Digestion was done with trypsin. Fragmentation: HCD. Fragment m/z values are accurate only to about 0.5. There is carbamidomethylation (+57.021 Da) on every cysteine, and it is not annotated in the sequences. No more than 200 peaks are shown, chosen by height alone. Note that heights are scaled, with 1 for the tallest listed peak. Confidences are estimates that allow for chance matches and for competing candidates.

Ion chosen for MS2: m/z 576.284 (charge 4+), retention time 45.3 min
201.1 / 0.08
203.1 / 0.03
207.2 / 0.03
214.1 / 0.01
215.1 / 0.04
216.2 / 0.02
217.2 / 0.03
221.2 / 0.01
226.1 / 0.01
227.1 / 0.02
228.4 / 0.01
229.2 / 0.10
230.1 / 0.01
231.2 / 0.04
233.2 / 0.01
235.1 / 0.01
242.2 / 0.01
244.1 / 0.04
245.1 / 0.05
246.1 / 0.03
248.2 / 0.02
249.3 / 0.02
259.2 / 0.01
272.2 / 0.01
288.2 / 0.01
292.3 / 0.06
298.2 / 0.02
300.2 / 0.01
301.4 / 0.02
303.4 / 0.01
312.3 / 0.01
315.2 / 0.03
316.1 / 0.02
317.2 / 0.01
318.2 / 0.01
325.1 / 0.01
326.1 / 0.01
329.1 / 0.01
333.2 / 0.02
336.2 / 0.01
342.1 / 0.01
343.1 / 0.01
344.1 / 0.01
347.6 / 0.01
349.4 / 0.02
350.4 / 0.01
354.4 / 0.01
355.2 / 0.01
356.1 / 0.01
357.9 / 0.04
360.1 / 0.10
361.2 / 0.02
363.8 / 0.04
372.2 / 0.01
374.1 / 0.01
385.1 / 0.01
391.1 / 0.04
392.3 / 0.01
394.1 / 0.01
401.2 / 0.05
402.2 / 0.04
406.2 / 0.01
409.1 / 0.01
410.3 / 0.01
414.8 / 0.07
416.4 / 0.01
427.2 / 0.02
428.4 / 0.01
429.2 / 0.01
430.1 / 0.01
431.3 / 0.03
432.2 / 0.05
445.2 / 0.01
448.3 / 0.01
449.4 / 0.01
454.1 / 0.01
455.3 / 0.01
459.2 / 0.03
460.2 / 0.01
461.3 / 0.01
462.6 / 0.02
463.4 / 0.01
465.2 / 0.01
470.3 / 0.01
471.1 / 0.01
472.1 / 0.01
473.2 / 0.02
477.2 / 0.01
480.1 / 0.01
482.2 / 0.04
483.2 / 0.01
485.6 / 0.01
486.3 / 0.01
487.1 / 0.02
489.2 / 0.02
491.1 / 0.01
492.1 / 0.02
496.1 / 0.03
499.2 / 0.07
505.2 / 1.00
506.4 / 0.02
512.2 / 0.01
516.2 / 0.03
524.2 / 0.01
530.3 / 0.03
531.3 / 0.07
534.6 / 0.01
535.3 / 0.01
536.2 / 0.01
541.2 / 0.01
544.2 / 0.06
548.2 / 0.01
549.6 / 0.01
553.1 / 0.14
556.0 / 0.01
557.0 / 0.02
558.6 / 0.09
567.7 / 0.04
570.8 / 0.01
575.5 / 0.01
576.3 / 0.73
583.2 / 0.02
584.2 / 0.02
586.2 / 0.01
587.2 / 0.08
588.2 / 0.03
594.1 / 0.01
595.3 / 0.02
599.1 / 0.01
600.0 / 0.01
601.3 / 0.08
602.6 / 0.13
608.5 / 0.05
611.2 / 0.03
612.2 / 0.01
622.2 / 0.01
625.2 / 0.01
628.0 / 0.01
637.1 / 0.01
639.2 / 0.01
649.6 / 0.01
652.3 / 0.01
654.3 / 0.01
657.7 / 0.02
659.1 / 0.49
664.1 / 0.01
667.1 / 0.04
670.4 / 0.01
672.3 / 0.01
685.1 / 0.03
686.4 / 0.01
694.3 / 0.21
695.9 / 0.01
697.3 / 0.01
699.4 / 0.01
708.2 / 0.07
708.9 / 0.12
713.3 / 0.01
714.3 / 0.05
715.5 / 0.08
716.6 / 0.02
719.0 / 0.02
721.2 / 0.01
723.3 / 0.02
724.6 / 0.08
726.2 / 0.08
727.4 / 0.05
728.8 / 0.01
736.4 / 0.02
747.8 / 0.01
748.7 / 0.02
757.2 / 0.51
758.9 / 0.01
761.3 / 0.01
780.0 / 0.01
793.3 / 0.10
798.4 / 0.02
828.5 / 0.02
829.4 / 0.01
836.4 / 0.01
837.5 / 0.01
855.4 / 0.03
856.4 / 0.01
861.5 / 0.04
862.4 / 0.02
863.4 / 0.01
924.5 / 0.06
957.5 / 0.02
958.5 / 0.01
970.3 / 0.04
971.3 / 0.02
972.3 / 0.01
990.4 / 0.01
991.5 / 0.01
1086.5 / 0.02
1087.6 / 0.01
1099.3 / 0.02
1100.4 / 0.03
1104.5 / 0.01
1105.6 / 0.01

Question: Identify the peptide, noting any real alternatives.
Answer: SFRGYDEDEVNEFLAQVRK, probability 99%

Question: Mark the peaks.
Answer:
553.1 → y9^2+
602.6 → y10^2+
558.6 → y14-18^3+
724.6 → y12^2+
726.2 → b6
601.3 → y5
714.3 → y6
727.4 → b6 isotope
667.1 → y11^2+
970.3 → b8
391.1 → b3
861.5 → y7
855.4 → b7
530.3 → y4
611.2 → b5
207.2 → a2
862.4 → y7 isotope
971.3 → b8 isotope
612.2 → b5 isotope
856.4 → b7 isotope
392.3 → b3 isotope

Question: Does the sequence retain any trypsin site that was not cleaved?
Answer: 2, on the C-terminal side of R3 and R18.

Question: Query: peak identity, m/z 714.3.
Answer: The ion observed at m/z 714.3 is y6. It represents the last 6 residues (LAQVRK), charge 1+.

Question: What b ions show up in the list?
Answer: b3, b5, b6, b7 and b8.

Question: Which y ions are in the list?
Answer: y4, y5, y6, y7, y9, y10, y11 and y12.